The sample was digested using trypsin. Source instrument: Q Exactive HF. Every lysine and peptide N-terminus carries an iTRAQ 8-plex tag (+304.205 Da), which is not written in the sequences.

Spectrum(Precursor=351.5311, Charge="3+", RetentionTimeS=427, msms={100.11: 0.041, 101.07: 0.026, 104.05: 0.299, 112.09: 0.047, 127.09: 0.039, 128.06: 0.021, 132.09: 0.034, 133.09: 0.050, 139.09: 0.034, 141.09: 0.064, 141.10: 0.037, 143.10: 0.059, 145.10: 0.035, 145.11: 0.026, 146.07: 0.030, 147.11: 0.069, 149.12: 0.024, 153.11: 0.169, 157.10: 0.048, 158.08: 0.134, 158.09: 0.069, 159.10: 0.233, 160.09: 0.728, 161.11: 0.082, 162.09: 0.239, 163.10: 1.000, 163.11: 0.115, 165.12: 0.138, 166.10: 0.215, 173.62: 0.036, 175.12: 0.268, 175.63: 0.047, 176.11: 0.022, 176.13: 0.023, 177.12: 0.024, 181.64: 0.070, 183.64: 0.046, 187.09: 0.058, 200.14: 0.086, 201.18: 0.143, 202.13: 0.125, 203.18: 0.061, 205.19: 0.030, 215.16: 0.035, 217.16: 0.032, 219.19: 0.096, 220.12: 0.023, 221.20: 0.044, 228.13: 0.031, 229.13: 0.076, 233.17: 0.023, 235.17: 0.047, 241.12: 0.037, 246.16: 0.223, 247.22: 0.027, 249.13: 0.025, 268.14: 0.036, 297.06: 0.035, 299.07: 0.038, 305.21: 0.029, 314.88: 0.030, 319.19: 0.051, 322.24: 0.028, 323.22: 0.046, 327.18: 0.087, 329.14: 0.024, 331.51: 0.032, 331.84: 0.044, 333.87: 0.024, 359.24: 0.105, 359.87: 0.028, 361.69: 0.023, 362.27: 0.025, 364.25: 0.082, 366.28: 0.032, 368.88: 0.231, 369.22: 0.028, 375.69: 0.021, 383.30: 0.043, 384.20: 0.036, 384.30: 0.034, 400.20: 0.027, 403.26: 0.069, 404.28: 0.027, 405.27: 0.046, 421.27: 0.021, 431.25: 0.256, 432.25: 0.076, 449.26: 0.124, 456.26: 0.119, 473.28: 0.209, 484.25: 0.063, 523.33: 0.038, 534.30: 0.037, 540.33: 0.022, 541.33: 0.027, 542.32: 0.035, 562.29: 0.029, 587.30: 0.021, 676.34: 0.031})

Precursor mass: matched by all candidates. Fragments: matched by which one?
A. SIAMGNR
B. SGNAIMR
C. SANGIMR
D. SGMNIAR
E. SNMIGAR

Answer: D
The counts of b and y ions that match are 1 for A, 2 for B, 1 for C, 5 for D and 2 for E.

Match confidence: very strong, 98%
What each peak is: {"104.05": "M immonium", "112.09": "R-NH3 immonium", "158.09": "y1-NH3", "175.12": "y1", "229.13": "y2-NH3", "246.16": "y2", "305.21": "cleaved tag", "359.24": "y3", "364.25": "a1", "421.27": "a2", "431.25": "b2-H2O", "449.26": "b2", "456.26": "y4-NH3", "473.28": "y4", "562.29": "b3-H2O", "587.30": "y5-NH3", "676.34": "b4-H2O"}